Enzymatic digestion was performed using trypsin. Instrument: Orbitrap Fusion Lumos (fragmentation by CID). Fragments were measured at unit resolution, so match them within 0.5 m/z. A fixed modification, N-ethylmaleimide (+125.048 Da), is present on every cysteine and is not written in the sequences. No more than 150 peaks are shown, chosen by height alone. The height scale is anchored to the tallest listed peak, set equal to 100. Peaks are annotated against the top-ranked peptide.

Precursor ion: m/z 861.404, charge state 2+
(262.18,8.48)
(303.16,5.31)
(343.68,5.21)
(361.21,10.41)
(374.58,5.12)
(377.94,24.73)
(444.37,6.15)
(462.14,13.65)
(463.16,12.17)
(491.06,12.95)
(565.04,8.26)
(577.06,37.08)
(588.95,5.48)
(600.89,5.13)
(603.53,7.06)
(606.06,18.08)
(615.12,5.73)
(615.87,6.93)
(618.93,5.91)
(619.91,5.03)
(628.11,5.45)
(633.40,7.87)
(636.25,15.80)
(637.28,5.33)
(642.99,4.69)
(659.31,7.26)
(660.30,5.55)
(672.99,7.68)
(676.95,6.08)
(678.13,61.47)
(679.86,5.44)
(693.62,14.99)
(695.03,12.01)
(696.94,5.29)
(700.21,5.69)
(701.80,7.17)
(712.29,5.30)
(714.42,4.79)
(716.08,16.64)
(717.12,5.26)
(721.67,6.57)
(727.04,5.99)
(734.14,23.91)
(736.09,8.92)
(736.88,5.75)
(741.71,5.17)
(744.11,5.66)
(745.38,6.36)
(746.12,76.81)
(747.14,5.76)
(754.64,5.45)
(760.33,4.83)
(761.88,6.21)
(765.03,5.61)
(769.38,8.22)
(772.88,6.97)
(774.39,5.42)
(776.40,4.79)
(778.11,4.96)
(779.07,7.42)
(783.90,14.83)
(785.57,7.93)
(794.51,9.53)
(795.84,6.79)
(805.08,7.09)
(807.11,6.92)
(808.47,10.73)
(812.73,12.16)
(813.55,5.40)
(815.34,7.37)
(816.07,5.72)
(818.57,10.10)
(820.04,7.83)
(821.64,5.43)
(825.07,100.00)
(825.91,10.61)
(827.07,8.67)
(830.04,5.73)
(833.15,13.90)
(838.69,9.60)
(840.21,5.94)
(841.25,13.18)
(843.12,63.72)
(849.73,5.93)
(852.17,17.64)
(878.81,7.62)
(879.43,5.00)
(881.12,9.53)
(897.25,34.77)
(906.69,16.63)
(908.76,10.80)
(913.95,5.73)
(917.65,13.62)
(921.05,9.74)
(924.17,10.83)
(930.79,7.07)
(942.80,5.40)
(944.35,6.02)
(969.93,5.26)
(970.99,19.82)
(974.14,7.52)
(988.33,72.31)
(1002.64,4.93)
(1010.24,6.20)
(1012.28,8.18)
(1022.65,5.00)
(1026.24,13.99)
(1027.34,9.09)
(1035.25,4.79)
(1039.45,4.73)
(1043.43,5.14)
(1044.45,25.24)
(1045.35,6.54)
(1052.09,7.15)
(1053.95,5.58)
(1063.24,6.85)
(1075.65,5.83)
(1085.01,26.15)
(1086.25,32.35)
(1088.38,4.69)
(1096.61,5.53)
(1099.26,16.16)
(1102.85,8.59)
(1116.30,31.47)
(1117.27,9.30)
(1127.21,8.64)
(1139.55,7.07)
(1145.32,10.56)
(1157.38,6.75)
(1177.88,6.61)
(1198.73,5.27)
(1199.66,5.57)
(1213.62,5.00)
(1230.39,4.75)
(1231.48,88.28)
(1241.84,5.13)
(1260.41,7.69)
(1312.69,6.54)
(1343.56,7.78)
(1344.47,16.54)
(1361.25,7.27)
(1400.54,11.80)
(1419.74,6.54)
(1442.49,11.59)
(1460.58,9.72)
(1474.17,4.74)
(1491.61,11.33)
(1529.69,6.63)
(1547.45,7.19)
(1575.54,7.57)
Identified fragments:
mz,ion
825.07,y7
1231.48,y10
746.12,y12^2+
988.33,y8
678.13,y6
577.06,y5
897.25,b7
1116.30,y9
377.94,b3
734.14,b6
606.06,b5
852.17,precursor-H2O^2+
716.08,b6-H2O
1344.47,y11
1026.24,b8-H2O
462.14,y4
491.06,b4
1442.49,b12-H2O
1491.61,y12
825.91,y7 13C
1145.32,b9
1460.58,b12
1117.27,y9 13C
1027.34,b8-H2O 13C
1260.41,b10
1547.45,b13
Sequences that fit:
  TEFIDQYFTDTVSR: firm
Matched intensity: 42%
Cleavages seen: 11 of 13
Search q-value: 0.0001
Order taken from the database: T1-E2, T11-V12